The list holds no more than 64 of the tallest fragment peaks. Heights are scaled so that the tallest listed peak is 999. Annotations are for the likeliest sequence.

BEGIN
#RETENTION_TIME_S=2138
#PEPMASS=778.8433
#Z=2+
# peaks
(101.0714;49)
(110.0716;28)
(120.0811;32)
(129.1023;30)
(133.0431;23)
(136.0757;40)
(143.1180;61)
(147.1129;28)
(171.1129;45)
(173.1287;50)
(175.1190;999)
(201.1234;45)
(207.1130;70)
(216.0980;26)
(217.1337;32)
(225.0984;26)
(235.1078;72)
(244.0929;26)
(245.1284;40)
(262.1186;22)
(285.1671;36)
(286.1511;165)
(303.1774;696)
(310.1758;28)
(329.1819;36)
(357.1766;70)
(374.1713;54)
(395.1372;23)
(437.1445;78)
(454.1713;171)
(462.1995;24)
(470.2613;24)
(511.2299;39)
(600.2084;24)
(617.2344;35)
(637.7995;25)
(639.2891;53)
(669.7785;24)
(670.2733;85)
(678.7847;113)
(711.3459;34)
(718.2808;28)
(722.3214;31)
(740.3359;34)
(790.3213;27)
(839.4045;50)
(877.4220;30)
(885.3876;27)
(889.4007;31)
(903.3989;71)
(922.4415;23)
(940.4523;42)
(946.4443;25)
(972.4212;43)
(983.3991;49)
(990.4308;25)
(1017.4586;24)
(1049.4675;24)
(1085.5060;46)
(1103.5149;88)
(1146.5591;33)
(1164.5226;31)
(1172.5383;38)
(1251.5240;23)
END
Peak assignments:
175.1190  y1 +R
303.1774  y2 +Q
454.1713  y3 +C(triox)
617.2344  y4 +Y
718.2808  y5 +T
983.3991  y7 +HQ
678.7847  y10 2+ +PFE
201.1234  b2 +IS
711.3459  b6
839.4045  b7 +Q
940.4523  b8 +T
1103.5149  b9 +Y
285.1671  y2-H2O
286.1511  y2-NH3
437.1445  y3-NH3
600.2084  y4-NH3
669.7785  y10-H2O 2+
670.2733  y10-NH3 2+
922.4415  b8-H2O
1085.5060  b9-H2O
173.1287  a2
217.1337  internal PF-CO
245.1284  internal PF
374.1713  internal PFE
511.2299  internal PFEH
639.2891  internal PFEHQ
740.3359  internal PFEHQT
101.0714  imm(Q)
110.0716  imm(H)
120.0811  imm(F)
136.0757  imm(Y)
First choice: ISPFEHQTYC(triox)QR
Conf.: 0.90
Monoisotopic mass: 1555.6725 Da
Matched intensity: 74%
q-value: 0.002
Observed mass: 1555.672 Da
Stretches of unproven order: I1-S2, P3-E5

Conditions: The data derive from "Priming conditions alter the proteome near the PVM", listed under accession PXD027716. The sample under study is from Mus musculus. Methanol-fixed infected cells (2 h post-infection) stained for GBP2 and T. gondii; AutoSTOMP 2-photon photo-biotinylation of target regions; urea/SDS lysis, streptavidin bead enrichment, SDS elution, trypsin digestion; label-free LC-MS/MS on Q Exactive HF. Recorded for this sample: strain: T. gondii ME49 expressing GFP and luciferase; material: bone marrow-derived dendritic cells; treatment: Toxoplasma gondii infection; time: 2 h post-infection. The protease here was trypsin. Acquisition details: instrument Q Exactive HF, fragmentation HCD.